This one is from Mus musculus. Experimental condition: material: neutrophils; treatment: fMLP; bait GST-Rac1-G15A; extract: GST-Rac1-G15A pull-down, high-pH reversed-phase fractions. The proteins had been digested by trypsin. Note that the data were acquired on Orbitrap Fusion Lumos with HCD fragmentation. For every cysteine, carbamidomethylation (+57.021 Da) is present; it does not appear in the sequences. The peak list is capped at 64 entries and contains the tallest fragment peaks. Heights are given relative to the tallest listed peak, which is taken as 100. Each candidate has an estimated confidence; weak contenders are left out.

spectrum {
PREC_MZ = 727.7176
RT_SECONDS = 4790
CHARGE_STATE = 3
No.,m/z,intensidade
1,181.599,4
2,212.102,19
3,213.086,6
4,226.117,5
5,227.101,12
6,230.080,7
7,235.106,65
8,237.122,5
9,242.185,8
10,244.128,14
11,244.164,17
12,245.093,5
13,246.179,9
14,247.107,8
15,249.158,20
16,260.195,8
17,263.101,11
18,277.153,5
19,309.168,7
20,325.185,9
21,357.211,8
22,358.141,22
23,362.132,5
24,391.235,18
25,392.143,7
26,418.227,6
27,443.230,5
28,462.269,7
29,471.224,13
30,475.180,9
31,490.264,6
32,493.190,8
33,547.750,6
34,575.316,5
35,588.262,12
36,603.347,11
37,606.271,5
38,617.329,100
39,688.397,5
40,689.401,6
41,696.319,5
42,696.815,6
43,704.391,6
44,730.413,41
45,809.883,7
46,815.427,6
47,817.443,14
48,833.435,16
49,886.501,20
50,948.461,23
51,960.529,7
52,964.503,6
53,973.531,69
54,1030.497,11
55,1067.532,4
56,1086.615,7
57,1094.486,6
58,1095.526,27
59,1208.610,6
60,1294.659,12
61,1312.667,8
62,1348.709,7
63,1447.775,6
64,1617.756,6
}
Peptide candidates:
  DFETLKVDFLSK[Formyl]LPEMLK: highly likely, 90%
PTMs: formylation on K12
Formula: C101H161N21O30S
Mass error: -5.9 ppm
Bond coverage: 14 of 17
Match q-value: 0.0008
Source protein: Glutathione S-transferase class-mu 26 kDa isozyme (P08515)
Residues: 114-131
Taxon: Schistosoma japonicum
Precursor neutral mass: 2180.131 Da
Assignments: 260.20 [y(2)], 391.24 [y(3)], 617.33 [y(5)], 309.17 [y(5)^2], 730.41 [y(6)], 886.50 [y(7)], 973.53 [y(8)], 1086.62 [y(9)], 1348.71 [y(11)], 1447.78 [y(12)], 263.10 [b(2)], 392.14 [b(3)], 493.19 [b(4)], 606.27 [b(5)], 833.44 [b(7)], 948.46 [b(8)], 1095.53 [b(9)], 1208.61 [b(10)], 242.19 [y(2)-18], 245.09 [b(2)-18], 475.18 [b(4)-18], 588.26 [b(5)-18], 815.43 [b(7)-18], 235.11 [a(2)], 1067.53 [a(9)], 226.12 [int(SK[Formyl]-18)], 227.10 [int(PE)], 244.13 [int(SK[Formyl])], 357.21 [int(LSK[Formyl])], 358.14 [int(PEM)], 471.22 [int(LPEM)], 490.26 [int(KVDF)]